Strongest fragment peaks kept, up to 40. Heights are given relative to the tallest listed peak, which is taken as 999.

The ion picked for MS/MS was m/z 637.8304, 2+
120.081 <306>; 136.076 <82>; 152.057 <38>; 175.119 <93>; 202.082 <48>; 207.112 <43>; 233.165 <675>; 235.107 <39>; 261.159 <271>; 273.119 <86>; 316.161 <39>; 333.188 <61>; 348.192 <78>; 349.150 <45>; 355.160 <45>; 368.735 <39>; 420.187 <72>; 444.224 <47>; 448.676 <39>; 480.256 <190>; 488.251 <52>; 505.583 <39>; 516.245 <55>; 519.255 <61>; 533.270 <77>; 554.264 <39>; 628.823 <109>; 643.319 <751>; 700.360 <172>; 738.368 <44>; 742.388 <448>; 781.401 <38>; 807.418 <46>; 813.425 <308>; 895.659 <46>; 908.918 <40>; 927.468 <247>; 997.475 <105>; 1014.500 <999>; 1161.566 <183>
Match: IFSNAVYFTGR (almost certain)
PTMs: none | Formula: C60H87N15O16 | Calculated monoisotopic mass: 1273.6455 Da | Precursor mass error: +0.6 ppm | Share of listed intensity explained: 88% | Bond coverage: 9 of 10 | Measured neutral mass: 1273.646 Da | Stretches of unproven order: T9-G10
Interpreted peaks: 175.119: y1; 333.188: y3; 480.256: y4; 643.319: y5; 742.388: y6; 813.425: y7; 927.468: y8; 1014.500: y9; 1161.566: y10; 261.159: b2; 348.192: b3; 533.270: b5; 316.161: y3-NH3; 997.475: y9-NH3; 444.224: b4-H2O; 516.245: b5-NH3; 233.165: a2; 628.823: p-H2O++; 202.082: int SN; 207.112: int FS-CO; 235.107: int FS; 273.119: int SNA; 349.150: int FSN; 420.187: int FSNA; 120.081: imm. F; 136.076: imm. Y

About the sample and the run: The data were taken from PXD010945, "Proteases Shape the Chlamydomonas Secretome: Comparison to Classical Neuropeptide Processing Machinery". The material is from Chlamydomonas reinhardtii. Experimental condition: material: soluble secretome of mating gametes; extract: SDS-PAGE gel slice, tryptic digest. The enzyme used for digestion was trypsin. Mass spectrometer used: Orbitrap Fusion.